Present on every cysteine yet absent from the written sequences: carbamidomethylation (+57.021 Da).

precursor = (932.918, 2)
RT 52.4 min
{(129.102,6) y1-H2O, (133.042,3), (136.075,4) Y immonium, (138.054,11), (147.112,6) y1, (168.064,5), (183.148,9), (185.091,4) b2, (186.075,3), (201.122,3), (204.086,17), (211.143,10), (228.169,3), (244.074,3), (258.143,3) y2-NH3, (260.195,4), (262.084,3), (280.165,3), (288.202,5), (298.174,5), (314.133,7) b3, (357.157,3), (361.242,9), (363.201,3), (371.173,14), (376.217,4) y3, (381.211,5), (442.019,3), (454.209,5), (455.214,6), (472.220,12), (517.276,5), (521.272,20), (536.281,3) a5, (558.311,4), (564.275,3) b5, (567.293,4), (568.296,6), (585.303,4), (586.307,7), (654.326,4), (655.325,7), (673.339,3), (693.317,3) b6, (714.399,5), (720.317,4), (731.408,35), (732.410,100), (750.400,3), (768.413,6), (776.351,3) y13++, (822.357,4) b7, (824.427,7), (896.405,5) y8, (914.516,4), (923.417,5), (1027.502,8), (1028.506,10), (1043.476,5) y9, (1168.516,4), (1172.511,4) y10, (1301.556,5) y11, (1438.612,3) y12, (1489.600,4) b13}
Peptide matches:
1) SPELHEEFGYNADTQK - 0.90
PTMs: none
Molecular formula: C81H117N21O30
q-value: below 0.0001
Species: Sparus aurata
Measured neutral mass: 1863.821 Da

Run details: This one is from Sparus aurata. The sample: material: skin mucus; treatment: hypoxia. Protein cleavage by trypsin. The mass spectrometer used for acquisition was Q Exactive.